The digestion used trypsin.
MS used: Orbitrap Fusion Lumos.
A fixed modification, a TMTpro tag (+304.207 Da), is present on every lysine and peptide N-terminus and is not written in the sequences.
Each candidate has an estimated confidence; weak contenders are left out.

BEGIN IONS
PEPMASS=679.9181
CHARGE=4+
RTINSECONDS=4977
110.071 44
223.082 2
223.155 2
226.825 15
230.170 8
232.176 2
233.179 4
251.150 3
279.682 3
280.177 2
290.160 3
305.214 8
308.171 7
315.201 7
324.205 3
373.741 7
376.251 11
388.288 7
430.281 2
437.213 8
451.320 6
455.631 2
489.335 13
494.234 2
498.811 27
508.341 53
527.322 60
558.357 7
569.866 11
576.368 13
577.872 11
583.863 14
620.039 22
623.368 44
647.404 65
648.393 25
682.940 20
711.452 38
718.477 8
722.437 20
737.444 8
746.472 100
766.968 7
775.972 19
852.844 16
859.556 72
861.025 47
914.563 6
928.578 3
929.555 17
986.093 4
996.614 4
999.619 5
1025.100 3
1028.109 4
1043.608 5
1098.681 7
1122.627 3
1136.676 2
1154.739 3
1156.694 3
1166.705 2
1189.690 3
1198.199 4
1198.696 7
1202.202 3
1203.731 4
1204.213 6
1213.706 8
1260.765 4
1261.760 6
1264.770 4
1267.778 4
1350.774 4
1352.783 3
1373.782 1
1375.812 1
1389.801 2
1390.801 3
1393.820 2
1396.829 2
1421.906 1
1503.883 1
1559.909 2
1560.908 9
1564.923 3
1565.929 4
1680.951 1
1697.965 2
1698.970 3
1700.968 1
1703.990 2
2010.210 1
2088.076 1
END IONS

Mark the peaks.
y1+ +K 451.320
y2+ +G 508.341
y3+ +N[Deamidated] 623.368
y4+ +V 722.437
y5+ +K 1154.739
y5++ 577.872
y7++ +PI 682.940
y7+++ 455.631
y8+ +G 1421.906
y8++ 711.452
y9++ +E 775.972
y11++ +GL 861.025
y12++ +H 929.555
y12+++ 620.039
y13++ +I 986.093
b1+ +A 376.251
b2+ +I 489.335
b3+ +S 576.368
b4+ +A 647.404
b5+ +V 746.472
b6+ +I 859.556
b7+ +H 996.614
b7++ 498.811
b8++ +G 527.322
b9++ +L 583.863
b11+ +EG 1352.783
y9-H2O++ 766.968
b3-H2O+ 558.357
a5+ 718.477
int IH-CO 223.155
int IH 251.150
int IHG 308.171
int HGLE 437.213
int PIKVN[Deamidated]G 914.563
H immonium 110.071
tag ion 305.214

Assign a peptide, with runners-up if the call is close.
1) AISAVIHGLEGPIKVN[Deamidated]GK	very high

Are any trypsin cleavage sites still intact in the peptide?
The sequence shows 1: after K14.